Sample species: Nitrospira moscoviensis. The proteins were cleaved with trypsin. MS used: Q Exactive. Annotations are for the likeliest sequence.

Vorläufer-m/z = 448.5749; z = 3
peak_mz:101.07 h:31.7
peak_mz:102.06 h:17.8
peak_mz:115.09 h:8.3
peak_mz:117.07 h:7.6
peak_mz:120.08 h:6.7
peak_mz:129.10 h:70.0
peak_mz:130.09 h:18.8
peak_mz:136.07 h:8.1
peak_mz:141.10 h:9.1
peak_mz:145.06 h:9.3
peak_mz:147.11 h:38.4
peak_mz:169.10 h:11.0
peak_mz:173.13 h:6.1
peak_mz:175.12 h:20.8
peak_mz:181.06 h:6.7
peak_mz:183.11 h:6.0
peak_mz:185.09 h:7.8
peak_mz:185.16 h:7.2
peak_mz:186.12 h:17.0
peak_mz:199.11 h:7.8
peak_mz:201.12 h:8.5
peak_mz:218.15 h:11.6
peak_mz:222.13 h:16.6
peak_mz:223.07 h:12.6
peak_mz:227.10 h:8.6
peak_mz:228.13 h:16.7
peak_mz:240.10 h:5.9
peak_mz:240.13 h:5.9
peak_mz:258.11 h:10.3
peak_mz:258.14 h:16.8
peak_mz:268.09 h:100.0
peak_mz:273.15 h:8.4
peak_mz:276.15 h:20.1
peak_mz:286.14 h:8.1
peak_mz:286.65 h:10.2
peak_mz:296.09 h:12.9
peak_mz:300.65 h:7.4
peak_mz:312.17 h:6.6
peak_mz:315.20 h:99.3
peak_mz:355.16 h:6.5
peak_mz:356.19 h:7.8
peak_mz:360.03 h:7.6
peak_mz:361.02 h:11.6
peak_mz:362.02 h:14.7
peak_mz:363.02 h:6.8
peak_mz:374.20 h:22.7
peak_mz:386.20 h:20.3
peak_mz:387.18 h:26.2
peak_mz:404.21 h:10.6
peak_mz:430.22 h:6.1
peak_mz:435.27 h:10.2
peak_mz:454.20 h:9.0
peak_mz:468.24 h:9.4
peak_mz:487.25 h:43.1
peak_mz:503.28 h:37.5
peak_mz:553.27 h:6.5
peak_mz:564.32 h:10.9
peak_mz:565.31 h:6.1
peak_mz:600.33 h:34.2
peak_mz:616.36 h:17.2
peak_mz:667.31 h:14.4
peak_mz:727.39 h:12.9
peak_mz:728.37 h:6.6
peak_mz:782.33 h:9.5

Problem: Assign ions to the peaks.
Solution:
101.07,imm Q
102.06,imm E
117.07,a2
129.10,y1-H2O
130.09,y1-NH3
145.06,b2
147.11,y1
258.14,y2-H2O
273.15,b3
276.15,y2
300.65,b6^2
355.16,internal-PEQ
356.19,b4-H2O
374.20,b4
386.20,y3-H2O
387.18,y3-NH3
404.21,y3
468.24,internal-PEQI
503.28,y4
600.33,y10^2
616.36,y5
727.39,y6-NH3

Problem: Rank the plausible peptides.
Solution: SGKTPEQIVQEK (confidence 0.99)

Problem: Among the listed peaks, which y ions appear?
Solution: y1, y2, y3, y4, y5 and y10.

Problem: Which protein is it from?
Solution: Aspartyl/glutamyl-tRNA(Asn/Gln) amidotransferase subunit B (gatB, A0A0K2GFU3), residues 398 to 409.

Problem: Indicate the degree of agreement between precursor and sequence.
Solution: Theoretical m/z 448.5770; mass error -4.7 ppm.